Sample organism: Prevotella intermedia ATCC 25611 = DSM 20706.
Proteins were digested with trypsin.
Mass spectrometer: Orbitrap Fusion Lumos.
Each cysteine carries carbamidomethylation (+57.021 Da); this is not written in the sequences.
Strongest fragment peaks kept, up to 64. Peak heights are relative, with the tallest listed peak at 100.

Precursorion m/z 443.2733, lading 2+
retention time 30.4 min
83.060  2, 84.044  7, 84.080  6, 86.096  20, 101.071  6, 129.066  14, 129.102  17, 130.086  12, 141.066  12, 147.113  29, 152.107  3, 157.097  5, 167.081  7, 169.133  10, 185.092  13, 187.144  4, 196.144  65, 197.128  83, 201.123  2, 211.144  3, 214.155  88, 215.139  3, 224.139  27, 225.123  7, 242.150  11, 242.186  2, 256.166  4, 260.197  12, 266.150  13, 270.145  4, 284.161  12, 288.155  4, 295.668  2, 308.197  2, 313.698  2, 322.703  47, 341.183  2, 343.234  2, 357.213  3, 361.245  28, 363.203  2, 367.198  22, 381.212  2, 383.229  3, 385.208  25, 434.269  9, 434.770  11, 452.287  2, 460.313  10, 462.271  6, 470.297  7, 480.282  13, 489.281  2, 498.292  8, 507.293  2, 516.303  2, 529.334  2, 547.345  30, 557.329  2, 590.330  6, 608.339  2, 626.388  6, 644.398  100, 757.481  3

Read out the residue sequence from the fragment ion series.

The precursor, m/z 443.2733 with charge state 2+, has neutral mass 884.532 Da.

y series, read from the C-terminus, starting from water plus a proton (19.018):
y1 147.113: +128.095 = K
y2 260.197: +113.084 = L/I
y3 361.245: +101.048 = T
y4 460.313: +99.068 = V
y5 547.345: +87.032 = S
y6 644.398: +97.053 = P
y7 757.481: +113.083 = L/I
Beyond the last y ion, up to the whole peptide (MH+): 128.06 = Q

Match = QLPSVTLK, mass (calc.) = 884.533 Da. The steps do not tell L from I, so the letters chosen there are not shown by the ladders.

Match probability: 0.99
Annotation:
* 147.113 = y1
* 260.197 = y2
* 361.245 = y3
* 460.313 = y4
* 547.345 = y5
* 644.398 = y6
* 322.703 = y6^2+
* 757.481 = y7
* 242.150 = b2
* 129.102 = y1-H2O
* 130.086 = y1-NH3
* 242.186 = y2-H2O
* 343.234 = y3-H2O
* 529.334 = y5-H2O
* 626.388 = y6-H2O
* 313.698 = y6-H2O^2+
* 224.139 = b2-H2O
* 225.123 = b2-NH3
* 507.293 = b5-H2O
* 608.339 = b6-H2O
* 101.071 = a1
* 214.155 = a2
* 434.269 = p-H2O^2+
* 157.097 = int(PS-CO)
* 167.081 = int(PS-H2O)
* 185.092 = int(PS)
* 187.144 = int(TL-CO)
* 197.128 = int(TL-H2O)
* 201.123 = int(VT)
* 211.144 = int(LP)
* 215.139 = int(TL)
* 266.150 = int(PSV-H2O)
* 270.145 = int(SVT-H2O)
* 284.161 = int(PSV)
* 288.155 = int(SVT)
* 385.208 = int(PSVT)
* 498.292 = int(PSVTL)
* 84.044 = immonium Q-NH3
* 84.080 = immonium K-NH3
* 86.096 = immonium L/I